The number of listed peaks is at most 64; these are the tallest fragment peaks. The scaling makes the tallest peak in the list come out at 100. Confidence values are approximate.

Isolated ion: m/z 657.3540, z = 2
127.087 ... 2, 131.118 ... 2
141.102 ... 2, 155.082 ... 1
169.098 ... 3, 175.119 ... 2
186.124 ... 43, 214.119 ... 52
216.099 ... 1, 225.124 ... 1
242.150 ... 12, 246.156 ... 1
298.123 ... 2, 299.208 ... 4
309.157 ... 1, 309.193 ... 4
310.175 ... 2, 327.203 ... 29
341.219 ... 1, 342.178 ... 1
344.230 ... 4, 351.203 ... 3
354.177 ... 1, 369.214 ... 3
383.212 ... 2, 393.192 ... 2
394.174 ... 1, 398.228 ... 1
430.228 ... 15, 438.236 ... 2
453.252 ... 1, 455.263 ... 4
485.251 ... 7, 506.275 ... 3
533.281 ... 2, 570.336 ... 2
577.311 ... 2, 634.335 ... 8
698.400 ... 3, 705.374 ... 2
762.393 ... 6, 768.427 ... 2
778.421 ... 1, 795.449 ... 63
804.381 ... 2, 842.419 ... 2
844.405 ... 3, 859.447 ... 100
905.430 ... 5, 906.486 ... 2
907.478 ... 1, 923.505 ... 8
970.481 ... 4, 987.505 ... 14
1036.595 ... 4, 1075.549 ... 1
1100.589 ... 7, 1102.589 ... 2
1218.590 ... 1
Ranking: {"NVLQPGAGAIM[Oxidation]AR": 0.99}
PTMs: oxidation on M11
Elemental formula: C55H96N18O17S
Theoretical neutral mass: 1312.6922 Da
Precursor mass error: +1.0 ppm
Share of listed intensity explained: 88%
Cleavages seen: 11 of 12
Source protein: 3-ketoacyl-CoA thiolase, peroxisomal (ACAA1, P09110)
Location: 90-102
Species: Homo sapiens
Precursor neutral mass: 1312.693 Da
Peak assignments: y1 = 175.12, y2 = 246.16, y3 = 393.19, y4 = 506.28, y5 = 577.31, y6 = 634.34, y7 = 705.37, y8 = 762.39, y9 = 859.45, y9(2+) = 430.23, y10 = 987.51, y11 = 1100.59, b2 = 214.12, b3 = 327.20, b4 = 455.26, y6-64 = 570.34, y6-17(2+) = 309.16, y8-64 = 698.40, y9-64 = 795.45, y9-17 = 842.42, y9-64(2+) = 398.23, y10-64 = 923.51, y10-17 = 970.48, y11-64 = 1036.60, b3-18 = 309.19, b3-17 = 310.18, b4-17 = 438.24, a2 = 186.12, a3 = 299.21, int PG-28 = 127.09, int PG = 155.08, int LQ = 242.15, int VLQ = 341.22, int QPGA = 354.18

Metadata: Sample source (organism): Homo sapiens. The peptide ions were fragmented by HCD.